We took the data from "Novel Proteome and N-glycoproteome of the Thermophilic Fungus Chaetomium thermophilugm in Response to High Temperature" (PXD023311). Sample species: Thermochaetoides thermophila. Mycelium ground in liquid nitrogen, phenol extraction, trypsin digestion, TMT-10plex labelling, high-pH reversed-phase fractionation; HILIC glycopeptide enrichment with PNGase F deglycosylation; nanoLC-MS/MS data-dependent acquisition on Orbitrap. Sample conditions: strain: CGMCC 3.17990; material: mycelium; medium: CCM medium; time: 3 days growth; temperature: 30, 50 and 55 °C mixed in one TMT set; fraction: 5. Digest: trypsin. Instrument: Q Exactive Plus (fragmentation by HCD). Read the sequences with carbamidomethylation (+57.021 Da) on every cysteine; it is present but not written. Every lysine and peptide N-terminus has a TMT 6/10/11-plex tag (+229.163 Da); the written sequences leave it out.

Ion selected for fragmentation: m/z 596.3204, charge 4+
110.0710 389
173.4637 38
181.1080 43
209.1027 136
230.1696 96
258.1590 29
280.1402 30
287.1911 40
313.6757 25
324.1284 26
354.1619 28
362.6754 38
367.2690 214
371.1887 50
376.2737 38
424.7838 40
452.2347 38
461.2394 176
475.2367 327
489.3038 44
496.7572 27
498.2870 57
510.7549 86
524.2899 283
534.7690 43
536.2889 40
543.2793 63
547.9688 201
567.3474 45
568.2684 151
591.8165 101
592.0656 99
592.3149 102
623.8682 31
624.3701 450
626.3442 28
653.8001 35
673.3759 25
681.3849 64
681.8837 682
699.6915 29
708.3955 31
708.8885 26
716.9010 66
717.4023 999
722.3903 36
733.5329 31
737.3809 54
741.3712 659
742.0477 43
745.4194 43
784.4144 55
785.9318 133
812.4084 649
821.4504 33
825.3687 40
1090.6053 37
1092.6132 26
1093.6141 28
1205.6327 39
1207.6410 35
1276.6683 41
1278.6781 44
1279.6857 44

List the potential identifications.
{"GPNQDAHADGGGVEDKK": 0.99}

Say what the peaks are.
110.0710 = Imm-H; 181.1080 = int. AH-CO; 209.1027 = int. AH; 230.1696 = whole tag; 280.1402 = int. AHA; 287.1911 = b1; 324.1284 = int. DAH; 367.2690 = y2++; 376.2737 = y1; 424.7838 = y3++; 475.2367 = b7++; 489.3038 = y4++; 498.2870 = b3; 510.7549 = b8++; 524.2899 = y11+++; 547.9688 = y12+++; 567.3474 = y6++; 568.2684 = b9++; 591.8165 = parent-H2O++++; 592.0656 = parent-NH3++++; 592.3149 = parent-NH3++++ iso1; 624.3701 = y8++; 626.3442 = b4; 653.8001 = b12++; 673.3759 = y9-NH3++; 681.8837 = y9++; 708.3955 = y10-H2O++; 708.8885 = y10-NH3++; 717.4023 = y10++; 733.5329 = y2; 741.3712 = b5; 784.4144 = a6; 785.9318 = y11++; 812.4084 = b6; 821.4504 = y12++; 825.3687 = b15++

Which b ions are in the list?
b1, b3, b4, b5, b6, b7, b8, b9, b12 and b15.